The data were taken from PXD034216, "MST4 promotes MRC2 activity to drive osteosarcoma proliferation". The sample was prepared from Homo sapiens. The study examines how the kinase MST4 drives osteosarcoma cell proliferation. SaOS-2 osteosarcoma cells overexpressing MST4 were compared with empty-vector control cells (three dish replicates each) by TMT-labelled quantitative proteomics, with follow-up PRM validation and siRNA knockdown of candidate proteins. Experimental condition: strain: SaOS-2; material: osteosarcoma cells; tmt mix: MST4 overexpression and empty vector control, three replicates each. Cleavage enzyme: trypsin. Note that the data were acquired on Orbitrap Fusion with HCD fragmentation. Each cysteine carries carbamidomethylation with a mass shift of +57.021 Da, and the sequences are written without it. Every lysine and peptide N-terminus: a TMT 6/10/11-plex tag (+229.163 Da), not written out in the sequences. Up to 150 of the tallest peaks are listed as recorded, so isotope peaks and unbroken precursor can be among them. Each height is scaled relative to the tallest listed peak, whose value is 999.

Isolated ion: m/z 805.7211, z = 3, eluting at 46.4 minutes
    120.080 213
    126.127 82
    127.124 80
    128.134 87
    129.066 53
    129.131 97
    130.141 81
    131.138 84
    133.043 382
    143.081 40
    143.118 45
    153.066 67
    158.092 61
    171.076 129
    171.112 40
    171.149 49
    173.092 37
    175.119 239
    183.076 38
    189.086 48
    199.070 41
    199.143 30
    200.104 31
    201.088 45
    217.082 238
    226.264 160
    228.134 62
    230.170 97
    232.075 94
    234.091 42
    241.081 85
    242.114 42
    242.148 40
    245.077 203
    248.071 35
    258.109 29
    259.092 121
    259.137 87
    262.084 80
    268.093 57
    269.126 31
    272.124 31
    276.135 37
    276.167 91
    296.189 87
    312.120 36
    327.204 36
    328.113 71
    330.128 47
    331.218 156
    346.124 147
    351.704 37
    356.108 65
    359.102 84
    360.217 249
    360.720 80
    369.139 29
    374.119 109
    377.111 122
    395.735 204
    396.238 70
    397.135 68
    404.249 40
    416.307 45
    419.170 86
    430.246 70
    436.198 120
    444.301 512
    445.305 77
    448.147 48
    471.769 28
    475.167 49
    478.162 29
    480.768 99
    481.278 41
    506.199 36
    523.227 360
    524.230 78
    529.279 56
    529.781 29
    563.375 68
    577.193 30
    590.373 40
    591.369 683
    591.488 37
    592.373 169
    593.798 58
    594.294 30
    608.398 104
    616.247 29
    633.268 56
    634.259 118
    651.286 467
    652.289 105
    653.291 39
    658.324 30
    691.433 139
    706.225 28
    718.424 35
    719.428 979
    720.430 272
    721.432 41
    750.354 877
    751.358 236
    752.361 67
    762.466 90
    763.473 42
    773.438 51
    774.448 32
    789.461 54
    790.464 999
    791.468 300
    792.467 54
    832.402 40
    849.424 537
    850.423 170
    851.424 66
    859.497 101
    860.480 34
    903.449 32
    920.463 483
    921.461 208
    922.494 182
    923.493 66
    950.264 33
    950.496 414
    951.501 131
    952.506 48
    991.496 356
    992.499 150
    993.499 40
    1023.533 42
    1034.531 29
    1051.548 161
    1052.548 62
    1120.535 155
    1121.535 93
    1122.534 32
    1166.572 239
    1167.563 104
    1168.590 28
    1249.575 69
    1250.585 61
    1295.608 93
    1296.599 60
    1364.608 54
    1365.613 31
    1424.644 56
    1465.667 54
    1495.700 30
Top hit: TLFQACTDEEAAVVQSCTR
Probability: 0.99
Calculated monoisotopic mass: 2414.1409 Da; Matched intensity: 85%; Bond coverage: 18 of 18; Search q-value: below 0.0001; Protein match: Dynein axonemal assembly factor 5 (DNAAF5, Q86Y56); Protein positions: 404-422; Neutral mass: 2414.141 Da; Residues whose order the peaks leave open: none
Identified fragments: 790.46 is b5; 719.43 is b4; 750.35 is y6; 591.37 is b3; 849.42 is y7; 444.30 is b2; 920.46 is y8; 651.29 is y5; 950.50 is b6; 133.04 is immonium C(cam); 523.23 is y4; 991.50 is y9; 791.47 is b5 isotope; 720.43 is b4 isotope; 1166.57 is b8; 175.12 is y1; 217.08 is int TD; 751.36 is y6 isotope; 120.08 is immonium F; 921.46 is y8 isotope; 245.08 is int DE; 922.49 is a6; 850.42 is y7 isotope; 592.37 is b3 isotope; 1051.55 is b7; 331.22 is b1; 1120.54 is y10; 992.50 is y9 isotope; 346.12 is int TDE; 691.43 is a4; 951.50 is b6 isotope; 377.11 is int CTD; 259.09 is int EE; 436.20 is y3; 634.26 is y5-NH3; 374.12 is int DEE; 652.29 is y5 isotope; 230.17 is cleaved tag; 129.13 is reporter ion; 232.08 is int AC; 1295.61 is b9; 1121.54 is y10 isotope; 276.17 is y2; 762.47 is a5; 259.14 is y2-NH3; 128.13 is reporter ion; 419.17 is y3-NH3; 241.08 is int EE-H2O; 359.10 is int CTD-H2O; 131.14 is reporter ion; 126.13 is reporter ion; 130.14 is reporter ion; 127.12 is reporter ion; 262.08 is int CT; 524.23 is y4 isotope; 445.31 is b2 isotope; 328.11 is int TDE-H2O; 1249.58 is y11; 563.38 is a3; 752.36 is y6 2nd isotope; 851.42 is y7 2nd isotope; 923.49 is a6 isotope; 356.11 is int DEE-H2O; 1052.55 is b7 isotope; 228.13 is int VQ; 1250.59 is y11 isotope; 158.09 is y1-NH3; 1424.64 is b10; 792.47 is b5 2nd isotope; 1364.61 is y12; 1465.67 is y13; 773.44 is b5-NH3; 171.15 is int VV-CO; 475.17 is int TDEE; 448.15 is int ACTD; 952.51 is b6 2nd isotope; 189.09 is int TD-CO; 330.13 is int EEA; 201.09 is int EA; 416.31 is a2; 143.12 is int AV-CO; 763.47 is a5 isotope; 234.09 is int CT-CO; 721.43 is b4 2nd isotope; 199.07 is int TD-H2O; 171.11 is int AV; 143.08 is int AA; 993.50 is y9 2nd isotope; 832.40 is y7-NH3; 242.15 is int AAV; 653.29 is y5 2nd isotope; 183.08 is int EA-H2O; 173.09 is int EA-CO; 276.14 is int FQ; 312.12 is int EEA-H2O; 327.20 is int VVQ; 506.20 is y4-NH3; 248.07 is int SC; 774.45 is b5-NH3 isotope; 1122.53 is y10 2nd isotope; 272.12 is int EAA; 200.10 is int QA; 1365.61 is y12 isotope; 1495.70 is b11; 199.14 is int VV